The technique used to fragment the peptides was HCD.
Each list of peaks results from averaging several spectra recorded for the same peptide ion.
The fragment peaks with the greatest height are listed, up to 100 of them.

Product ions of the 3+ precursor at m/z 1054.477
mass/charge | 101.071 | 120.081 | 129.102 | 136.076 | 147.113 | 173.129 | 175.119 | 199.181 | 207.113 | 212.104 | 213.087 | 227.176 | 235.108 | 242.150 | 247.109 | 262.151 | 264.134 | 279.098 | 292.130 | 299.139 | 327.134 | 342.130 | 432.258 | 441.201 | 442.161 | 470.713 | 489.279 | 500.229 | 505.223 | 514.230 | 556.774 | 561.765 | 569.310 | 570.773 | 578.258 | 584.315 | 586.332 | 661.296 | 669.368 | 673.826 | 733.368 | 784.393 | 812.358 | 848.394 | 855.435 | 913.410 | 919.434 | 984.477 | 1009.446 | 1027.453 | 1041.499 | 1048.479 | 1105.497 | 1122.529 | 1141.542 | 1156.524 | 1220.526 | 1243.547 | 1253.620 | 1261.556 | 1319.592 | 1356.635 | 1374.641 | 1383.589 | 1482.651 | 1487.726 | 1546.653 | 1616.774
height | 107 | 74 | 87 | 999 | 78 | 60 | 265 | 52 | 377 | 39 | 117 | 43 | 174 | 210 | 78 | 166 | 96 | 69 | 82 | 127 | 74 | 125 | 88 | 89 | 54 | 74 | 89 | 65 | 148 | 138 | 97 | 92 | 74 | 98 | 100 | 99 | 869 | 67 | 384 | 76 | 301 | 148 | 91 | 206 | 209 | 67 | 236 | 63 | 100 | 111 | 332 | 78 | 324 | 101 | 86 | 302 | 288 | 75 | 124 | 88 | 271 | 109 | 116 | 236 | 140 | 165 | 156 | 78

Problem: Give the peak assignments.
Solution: 175.12 y1 +R, 262.15 y2 +S, 432.26 y4 +GL, 489.28 y5 +G, 586.33 y6 +P, 733.37 y7 +M(ox), 848.39 y8 +D, 919.43 y9 +A, 1048.48 y10 +E, 1105.50 y11 +G, 1220.53 y12 +D, 1383.59 y13 +Y, 1546.65 y14 +Y, 235.11 b2 +YA, 812.36 b7, 913.41 b8 +T, 1261.56 b11 +FNS, 1374.64 b12 +L, 1487.73 b13 +L, 569.31 y6-NH3, 669.37 y7-CH4SO, 784.39 y8-CH4SO, 855.44 y9-CH4SO, 984.48 y10-CH4SO, 1041.50 y11-CH4SO, 1156.52 y12-CH4SO, 1319.59 y13-CH4SO, 1482.65 y14-CH4SO, 1243.55 b11-H2O, 1356.64 b12-H2O, 207.11 a2, 199.18 int(LL-CO), 212.10 int(PGG), 213.09 int(PD), 227.18 int(LL), 242.15 int(LQ), 264.13 int(QY-CO), 279.10 int(YD), 292.13 int(QY), 299.14 int(YY-CO), 327.13 int(YY), 342.13 int(PDE), 441.20 int(PDEV), 442.16 int(YYD), 500.23 int(HTFN), 578.26 int(PDEVH), 101.07 Q immonium, 120.08 F immonium, 136.08 Y immonium

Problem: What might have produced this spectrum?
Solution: YAPDEVHTFNSLLQYYDGEADM(ox)PGGLSR
Estimated confidence: firm